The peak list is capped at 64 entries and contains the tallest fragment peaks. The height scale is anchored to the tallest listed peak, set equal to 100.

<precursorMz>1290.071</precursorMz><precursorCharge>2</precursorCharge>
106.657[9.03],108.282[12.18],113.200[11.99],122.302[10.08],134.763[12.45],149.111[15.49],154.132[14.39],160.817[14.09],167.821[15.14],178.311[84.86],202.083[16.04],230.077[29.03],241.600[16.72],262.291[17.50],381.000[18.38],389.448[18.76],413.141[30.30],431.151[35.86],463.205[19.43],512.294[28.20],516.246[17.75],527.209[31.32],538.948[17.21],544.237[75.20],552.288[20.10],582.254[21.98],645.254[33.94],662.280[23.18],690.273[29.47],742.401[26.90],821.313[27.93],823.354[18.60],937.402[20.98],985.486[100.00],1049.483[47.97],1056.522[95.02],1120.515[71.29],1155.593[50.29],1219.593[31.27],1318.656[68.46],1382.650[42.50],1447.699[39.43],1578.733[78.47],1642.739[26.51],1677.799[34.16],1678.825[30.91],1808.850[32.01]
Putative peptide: unknown

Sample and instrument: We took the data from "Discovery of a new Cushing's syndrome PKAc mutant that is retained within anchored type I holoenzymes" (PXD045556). The study's record names Escherichia coli and Homo sapiens.